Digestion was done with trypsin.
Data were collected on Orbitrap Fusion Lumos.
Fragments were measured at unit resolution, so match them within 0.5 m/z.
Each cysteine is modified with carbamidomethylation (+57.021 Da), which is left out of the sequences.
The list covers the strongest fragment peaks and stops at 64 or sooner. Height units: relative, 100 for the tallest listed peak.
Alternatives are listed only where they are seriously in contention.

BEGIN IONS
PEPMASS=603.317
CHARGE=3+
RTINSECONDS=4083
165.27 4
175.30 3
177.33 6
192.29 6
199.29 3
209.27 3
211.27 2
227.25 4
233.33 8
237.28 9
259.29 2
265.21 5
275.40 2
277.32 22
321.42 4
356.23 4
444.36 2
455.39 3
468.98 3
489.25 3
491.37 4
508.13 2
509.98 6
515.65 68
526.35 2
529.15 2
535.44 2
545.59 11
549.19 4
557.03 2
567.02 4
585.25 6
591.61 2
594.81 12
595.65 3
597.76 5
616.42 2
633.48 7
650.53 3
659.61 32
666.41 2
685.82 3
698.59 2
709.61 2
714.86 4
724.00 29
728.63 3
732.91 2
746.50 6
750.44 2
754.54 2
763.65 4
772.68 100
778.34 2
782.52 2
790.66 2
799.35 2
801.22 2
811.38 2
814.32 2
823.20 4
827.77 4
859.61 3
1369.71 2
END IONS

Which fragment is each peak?
| m/z | ion |
|---|---|
| 175.30 | y1 |
| 616.42 | y5 |
| 509.98 | y9 2+ |
| 545.59 | y10 2+ |
| 594.81 | y11 2+ |
| 659.61 | y12 2+ |
| 724.00 | y13 2+ |
| 772.68 | y14 2+ |
| 823.20 | y15 2+ |
| 265.21 | b2 |
| 491.37 | b4 |
| 650.53 | y12-H2O 2+ |
| 763.65 | y14-H2O 2+ |
| 237.28 | a2 |
| 515.65 | y4 or y14 3+ |

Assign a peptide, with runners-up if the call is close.
YTPEEVAMATVTALRR - 99%